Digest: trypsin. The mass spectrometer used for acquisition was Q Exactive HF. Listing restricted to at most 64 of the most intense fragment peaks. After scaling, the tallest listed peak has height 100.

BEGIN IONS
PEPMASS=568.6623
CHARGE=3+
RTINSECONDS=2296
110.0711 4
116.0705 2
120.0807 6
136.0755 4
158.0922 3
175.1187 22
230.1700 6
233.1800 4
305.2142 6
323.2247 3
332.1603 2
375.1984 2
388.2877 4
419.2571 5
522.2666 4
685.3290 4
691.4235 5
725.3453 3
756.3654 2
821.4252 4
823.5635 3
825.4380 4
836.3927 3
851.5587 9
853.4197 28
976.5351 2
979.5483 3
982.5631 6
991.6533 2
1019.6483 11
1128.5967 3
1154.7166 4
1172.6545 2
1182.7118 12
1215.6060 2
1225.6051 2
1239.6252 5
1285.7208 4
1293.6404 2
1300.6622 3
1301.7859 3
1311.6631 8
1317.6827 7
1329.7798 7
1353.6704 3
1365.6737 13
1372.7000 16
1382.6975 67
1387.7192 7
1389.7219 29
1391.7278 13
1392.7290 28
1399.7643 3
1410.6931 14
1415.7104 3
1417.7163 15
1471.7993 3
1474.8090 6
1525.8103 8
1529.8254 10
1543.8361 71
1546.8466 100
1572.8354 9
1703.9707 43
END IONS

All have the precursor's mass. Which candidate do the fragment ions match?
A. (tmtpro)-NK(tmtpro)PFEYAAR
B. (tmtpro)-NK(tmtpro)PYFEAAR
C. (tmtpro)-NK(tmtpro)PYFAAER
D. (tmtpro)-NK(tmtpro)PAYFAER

The peptide is (tmtpro)-NK(tmtpro)PAYFAER (D).

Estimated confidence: high, 99%
Peaks accounted for: 120.0807 = F immonium, 136.0755 = Y immonium, 158.0922 = y1-NH3+, 175.1187 = y1+, 305.2142 = whole tag, 375.1984 = y3+, 419.2571 = b1+, 522.2666 = y4+, 685.3290 = y5+, 756.3654 = y6+, 823.5635 = a2+, 836.3927 = y7-NH3+, 851.5587 = b2+, 853.4197 = y7+, 991.6533 = a4+, 1019.6483 = b4+, 1154.7166 = a5+, 1182.7118 = b5+, 1285.7208 = y8+, 1301.7859 = a6+, 1329.7798 = b6+, 1703.9707 = p+